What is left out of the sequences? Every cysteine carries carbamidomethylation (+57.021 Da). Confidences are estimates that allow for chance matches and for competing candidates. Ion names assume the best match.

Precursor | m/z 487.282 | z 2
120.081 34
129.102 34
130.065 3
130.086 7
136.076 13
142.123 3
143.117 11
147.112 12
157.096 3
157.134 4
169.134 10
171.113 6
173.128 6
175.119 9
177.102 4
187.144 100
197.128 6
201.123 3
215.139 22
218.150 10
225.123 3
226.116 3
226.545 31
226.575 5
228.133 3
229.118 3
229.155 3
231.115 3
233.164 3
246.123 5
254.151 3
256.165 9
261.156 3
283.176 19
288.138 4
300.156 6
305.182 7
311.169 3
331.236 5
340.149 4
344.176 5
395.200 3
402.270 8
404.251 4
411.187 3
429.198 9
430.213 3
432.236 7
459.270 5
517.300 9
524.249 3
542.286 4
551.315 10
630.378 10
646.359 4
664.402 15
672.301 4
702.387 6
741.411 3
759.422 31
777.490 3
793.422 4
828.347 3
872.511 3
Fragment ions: y1 +K 147.112, y2 +A 218.150, y3 +L 331.236, y4 +A 402.270, y5 +D 517.300, y6 +I 630.378, y7 +E 759.422, y8 +L 872.511, b2 +TL 215.139, b3 +E 344.176, y1-H2O 129.102, y1-NH3 130.086, y2-NH3 201.123, y7-H2O 741.411, b2-H2O 197.128, a2 187.144, ID internal 229.118, ALA internal 256.165, IDA internal 300.156, EIDA internal 429.198
Best hit: TLEIDALAK
How sure: very strong
PTMs: none | Molecular formula: C43H76N10O15 | Theoretical neutral mass: 972.5492 Da | Bonds covered: 8 of 8 | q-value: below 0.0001 | Source protein: Aspartate/tyrosine/aromatic aminotransferase (Ferpe_1083, H9UCE5)

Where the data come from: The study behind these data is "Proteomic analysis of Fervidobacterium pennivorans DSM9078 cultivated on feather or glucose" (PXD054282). Sample origin: Fervidobacterium pennivorans DSM 9078. Sample conditions: strain: DSM 9078; genome: CP003260. Protein digestion was performed with trypsin. Recorded on Orbitrap Exploris 480.